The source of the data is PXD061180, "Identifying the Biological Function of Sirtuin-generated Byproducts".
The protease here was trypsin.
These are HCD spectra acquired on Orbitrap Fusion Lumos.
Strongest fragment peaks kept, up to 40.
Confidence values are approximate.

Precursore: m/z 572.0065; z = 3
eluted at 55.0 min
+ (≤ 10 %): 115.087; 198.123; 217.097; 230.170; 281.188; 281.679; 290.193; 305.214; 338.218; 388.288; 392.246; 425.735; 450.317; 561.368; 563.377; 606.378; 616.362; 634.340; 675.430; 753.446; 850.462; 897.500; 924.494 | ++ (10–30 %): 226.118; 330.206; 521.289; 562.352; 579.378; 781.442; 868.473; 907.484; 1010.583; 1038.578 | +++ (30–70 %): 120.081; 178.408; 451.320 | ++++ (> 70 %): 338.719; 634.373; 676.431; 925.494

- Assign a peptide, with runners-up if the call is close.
  (tmtpro)-SELFSGLPQK(tmtpro) (prob. 0.99)

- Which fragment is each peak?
  120.08 -> immonium F | 198.12 -> int(PQ-CO) | 226.12 -> int(PQ) | 281.68 -> y2-NH3^2 | 290.19 -> y2^2 | 305.21 -> tag ion | 330.21 -> y3-NH3^2 | 338.72 -> y3^2 | 392.25 -> b1 | 451.32 -> y1 | 521.29 -> b2 | 561.37 -> y2-H2O | 562.35 -> y2-NH3 | 579.38 -> y2 | 606.38 -> a3 | 616.36 -> b3-H2O | 634.37 -> b3 | 676.43 -> y3 | 753.45 -> a4 | 781.44 -> b4 | 850.46 -> b5-H2O | 868.47 -> b5 | 897.50 -> a6 | 907.48 -> b6-H2O | 925.49 -> b6 | 1010.58 -> a7 | 1038.58 -> b7

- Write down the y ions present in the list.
  y1, y2 and y3.

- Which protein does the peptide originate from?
  Probable arginine--tRNA ligase, mitochondrial (RARS2, Q5T160), residues 116 to 125.

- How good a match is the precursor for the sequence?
  +1.1 ppm, based on a calculated m/z of 572.0059.

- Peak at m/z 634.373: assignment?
  That's b3 at m/z 634.373, in other words the first 3 residues (SEL), charge 1+.